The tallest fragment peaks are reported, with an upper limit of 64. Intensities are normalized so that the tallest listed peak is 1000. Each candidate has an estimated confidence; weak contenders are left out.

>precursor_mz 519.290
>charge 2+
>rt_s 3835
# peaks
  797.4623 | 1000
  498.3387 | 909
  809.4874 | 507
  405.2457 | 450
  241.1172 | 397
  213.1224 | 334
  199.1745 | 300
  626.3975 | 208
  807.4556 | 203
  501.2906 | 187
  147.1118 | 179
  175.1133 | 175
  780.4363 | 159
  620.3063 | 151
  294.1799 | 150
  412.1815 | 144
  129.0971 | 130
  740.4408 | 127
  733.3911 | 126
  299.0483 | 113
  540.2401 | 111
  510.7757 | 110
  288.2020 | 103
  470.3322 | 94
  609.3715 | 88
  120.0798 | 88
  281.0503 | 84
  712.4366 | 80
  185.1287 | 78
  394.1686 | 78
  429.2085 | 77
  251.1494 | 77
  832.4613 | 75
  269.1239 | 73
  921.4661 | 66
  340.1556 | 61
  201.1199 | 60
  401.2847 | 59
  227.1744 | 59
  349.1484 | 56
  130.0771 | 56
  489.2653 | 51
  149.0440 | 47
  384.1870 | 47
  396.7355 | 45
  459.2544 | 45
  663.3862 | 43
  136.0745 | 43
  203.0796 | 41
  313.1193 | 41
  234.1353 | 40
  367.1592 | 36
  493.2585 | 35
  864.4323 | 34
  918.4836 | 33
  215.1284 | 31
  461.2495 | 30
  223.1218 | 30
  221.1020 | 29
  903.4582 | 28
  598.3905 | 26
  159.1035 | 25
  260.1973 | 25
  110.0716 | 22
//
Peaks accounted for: 288.2020 (y2); 401.2847 (y3); 498.3387 (y4); 626.3975 (y5); 740.4408 (y6); 797.4623 (y7); 241.1172 (b2); 412.1815 (b4); 540.2401 (b5); 609.3715 (y5-NH3); 780.4363 (y7-NH3); 394.1686 (b4-H2O); 213.1224 (a2); 384.1870 (a4); 510.7757 (p-NH3²⁺); 227.1744 (internal LI)
Shortlist:
1) [Delta:H(2)C(2)]-VDGNQPLIR: high
PTMs: an acetaldehyde adduct on the N-terminus
Intensity explained: 47%
Cleavages seen: 6 of 8
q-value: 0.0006
Order not shown by the fragments: V1-D2, I8-R9

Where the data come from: Source species: Paramecium triaurelia. The sample: strain: 51; material: whole cells; time: about 1.5 h before onset of autogamy; extract: anti-FLAG immunoprecipitation. The digesting enzyme was trypsin. Acquisition instrument: LTQ Orbitrap Elite.